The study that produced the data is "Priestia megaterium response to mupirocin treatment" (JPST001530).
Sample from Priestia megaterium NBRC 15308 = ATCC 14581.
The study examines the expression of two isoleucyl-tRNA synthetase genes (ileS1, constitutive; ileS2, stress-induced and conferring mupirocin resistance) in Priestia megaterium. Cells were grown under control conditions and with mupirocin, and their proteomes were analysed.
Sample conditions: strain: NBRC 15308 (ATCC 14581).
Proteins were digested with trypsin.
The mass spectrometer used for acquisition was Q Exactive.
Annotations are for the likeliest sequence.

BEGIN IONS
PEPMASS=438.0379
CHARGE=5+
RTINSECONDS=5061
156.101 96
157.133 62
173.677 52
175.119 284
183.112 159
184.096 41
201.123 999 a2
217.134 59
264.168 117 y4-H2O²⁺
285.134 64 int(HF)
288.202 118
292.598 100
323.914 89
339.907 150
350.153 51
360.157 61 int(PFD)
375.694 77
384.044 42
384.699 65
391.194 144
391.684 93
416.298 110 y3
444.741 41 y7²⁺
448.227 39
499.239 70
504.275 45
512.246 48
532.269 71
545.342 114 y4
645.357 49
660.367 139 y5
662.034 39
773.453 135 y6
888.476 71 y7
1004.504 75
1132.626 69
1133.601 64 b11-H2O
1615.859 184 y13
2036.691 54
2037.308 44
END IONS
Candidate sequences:
  DLGALTHFAKPFDIDEIRK, probability 90%
Modifications: none | Theoretical neutral mass: 2185.1532 Da | Error: -0.0 ppm | Cleavages seen: 6 of 18 | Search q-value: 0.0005 | Protein: Sporulation initiation phosphotransferase F (spo0F, A0A0B6AKN8) | Protein positions: 94-112 | Measured neutral mass: 2185.153 Da